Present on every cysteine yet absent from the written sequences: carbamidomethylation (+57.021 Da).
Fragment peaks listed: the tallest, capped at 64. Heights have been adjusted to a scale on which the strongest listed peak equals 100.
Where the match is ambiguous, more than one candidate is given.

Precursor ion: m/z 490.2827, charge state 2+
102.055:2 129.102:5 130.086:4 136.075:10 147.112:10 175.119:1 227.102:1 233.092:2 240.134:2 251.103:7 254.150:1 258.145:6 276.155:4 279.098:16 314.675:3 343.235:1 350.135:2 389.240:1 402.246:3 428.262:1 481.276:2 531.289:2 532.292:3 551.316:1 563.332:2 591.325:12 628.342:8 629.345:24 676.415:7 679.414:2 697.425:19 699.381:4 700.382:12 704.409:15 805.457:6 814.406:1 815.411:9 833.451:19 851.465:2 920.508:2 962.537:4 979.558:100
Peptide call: RLASYLEK (very high, 98%)
Elemental formula: C44H74N12O13; Mass error: +1.0 ppm; Source protein: Keratin, type I cuticular Ha5 (Krt35, Q497I4); Position in protein: 107-114; Neutral mass: 978.551 Da; Cleavage: one end was not made by the enzyme; Residues whose order the peaks leave open: R1-S4
Peaks accounted for:
102.055	Imm-E
129.102	y(1)-18
130.086	y(1)-17
136.075	Imm-Y
147.112	y(1)
258.145	y(2)-18
276.155	y(2)
389.240	y(3)
428.262	b(4)
481.276	prec-18^2+
563.332	a(5)
591.325	b(5)
676.415	a(6)
704.409	b(6)
805.457	a(7)
833.451	b(7)
979.558	prec

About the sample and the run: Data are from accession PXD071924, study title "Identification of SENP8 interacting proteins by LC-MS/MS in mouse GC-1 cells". Material from Mus musculus was analysed. Sample conditions: strain: GC-1 spermatogonial cell line; material: cell lysate; extract: anti-Flag immunoprecipitation, in-gel digest. Digest: trypsin. Analysis was carried out on Orbitrap Fusion Lumos. Multiply charged fragments may be listed at their singly charged m/z, since the data were charge-deconvoluted.